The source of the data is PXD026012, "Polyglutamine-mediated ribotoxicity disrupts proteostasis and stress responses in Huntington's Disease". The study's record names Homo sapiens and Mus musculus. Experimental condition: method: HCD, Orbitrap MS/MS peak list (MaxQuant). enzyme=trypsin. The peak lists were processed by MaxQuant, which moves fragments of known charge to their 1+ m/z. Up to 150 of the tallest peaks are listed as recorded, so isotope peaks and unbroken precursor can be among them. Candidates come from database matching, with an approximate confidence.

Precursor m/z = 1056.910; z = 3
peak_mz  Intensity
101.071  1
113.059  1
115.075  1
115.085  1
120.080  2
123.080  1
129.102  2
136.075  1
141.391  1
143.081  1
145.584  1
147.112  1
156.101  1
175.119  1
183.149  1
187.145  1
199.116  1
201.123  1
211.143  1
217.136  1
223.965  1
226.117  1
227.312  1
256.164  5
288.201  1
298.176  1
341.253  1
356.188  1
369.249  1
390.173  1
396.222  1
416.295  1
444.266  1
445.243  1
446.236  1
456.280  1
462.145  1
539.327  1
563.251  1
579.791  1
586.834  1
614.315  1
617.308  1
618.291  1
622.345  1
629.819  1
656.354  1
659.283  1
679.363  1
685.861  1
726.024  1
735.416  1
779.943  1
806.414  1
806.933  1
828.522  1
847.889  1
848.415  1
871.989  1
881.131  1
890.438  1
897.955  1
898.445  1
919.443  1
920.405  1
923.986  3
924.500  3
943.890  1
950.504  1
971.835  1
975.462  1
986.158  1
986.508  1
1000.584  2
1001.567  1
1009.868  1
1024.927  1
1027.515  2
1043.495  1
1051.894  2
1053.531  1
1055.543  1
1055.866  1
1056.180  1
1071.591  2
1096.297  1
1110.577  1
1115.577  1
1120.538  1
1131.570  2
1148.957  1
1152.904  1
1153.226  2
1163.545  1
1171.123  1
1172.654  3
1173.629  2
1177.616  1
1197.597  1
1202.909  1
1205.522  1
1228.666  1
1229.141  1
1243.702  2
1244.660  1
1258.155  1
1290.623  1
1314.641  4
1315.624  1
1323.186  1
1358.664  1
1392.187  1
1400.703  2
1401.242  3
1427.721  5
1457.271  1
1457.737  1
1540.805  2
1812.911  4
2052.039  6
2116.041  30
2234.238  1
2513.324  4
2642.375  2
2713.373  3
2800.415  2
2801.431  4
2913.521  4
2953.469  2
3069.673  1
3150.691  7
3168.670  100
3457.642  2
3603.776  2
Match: AAIISAEGDSKAAELIANSLATAGDGLIELRK [highly likely]
PTMs: none
Chemical formula: C136H234N38O48
Theoretical neutral mass: 3167.7038 Da
Matched intensity: 57%
Backbone bonds with an ion: 19 of 31
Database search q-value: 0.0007
Observed mass: 3167.708 Da
Stretches of unproven order: D9-E14, N18-S19, G24-D25, G26-E29, L30-R31
Peak annotations:
147.112	y1
416.295	y3
828.522	y7
1000.584	y9
1071.591	y10
1172.654	y11
586.834	y11^2
1243.702	y12
622.345	y12^2
1228.666	y24^2
2513.324	y25
2642.375	y26
2713.373	y27
2800.415	y28
1400.703	y28^2
2913.521	y29
1457.271	y29^2
143.081	b2
256.164	b3
369.249	b4
456.280	b5
656.354	b7
1314.641	b14
1427.721	b15
1540.805	b16
806.414	b17^2
1812.911	b19
129.102	y1-18
1392.187	y28-17^2
897.955	b19-18^2
898.445	b19-17^2
115.085	a2
341.253	a4
3168.670	p
2801.431	y28 13C